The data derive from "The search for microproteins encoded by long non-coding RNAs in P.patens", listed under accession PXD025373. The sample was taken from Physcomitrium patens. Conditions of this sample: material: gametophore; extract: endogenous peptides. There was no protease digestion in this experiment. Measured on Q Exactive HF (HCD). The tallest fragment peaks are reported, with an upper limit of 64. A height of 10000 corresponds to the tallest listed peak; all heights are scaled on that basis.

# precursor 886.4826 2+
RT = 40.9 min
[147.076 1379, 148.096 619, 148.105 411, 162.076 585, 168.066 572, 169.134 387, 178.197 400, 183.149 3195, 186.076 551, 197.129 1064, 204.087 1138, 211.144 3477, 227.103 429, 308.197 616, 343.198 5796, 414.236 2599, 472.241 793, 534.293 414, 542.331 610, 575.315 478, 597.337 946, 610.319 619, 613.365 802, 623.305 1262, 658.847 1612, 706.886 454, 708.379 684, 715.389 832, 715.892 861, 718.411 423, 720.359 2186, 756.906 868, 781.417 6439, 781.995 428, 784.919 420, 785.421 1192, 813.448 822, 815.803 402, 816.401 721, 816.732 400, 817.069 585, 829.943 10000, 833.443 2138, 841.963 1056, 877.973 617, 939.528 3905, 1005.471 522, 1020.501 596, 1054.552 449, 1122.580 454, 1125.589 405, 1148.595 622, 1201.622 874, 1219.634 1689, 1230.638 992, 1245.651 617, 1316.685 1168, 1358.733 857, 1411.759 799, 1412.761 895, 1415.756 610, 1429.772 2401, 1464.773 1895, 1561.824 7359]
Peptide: IPPPELADPTQAKAPVQ, probability 0.99
Mods: none
Monoisotopic mass: 1770.9516 Da
Mass error: -0.5 ppm
Intensity explained: 73%
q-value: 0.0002
Interpreted peaks: 147.08 [y1], 169.13 [internal-PV-CO], 183.15 [a2], 197.13 [internal-PV], 211.14 [b2], 227.10 [internal-PE], 308.20 [b3], 343.20 [y3], 414.24 [y4], 534.29 [b5], 542.33 [y5], 597.34 [internal-PTQAKA], 613.37 [y6], 623.31 [internal-PPELAD], 715.39 [b14 2+], 715.89 [b14 2+ M+1], 718.41 [b7], 781.42 [y15 2+], 813.45 [b16 2+], 829.94 [y16 2+], 833.44 [b8], 877.97 [precursor-NH3 2+], 939.53 [y9], 1054.55 [y10], 1125.59 [y11], 1230.64 [b12], 1358.73 [b13], 1411.76 [b14-H2O], 1412.76 [b14-H2O M+1], 1429.77 [b14], 1464.77 [y14], 1561.82 [y15]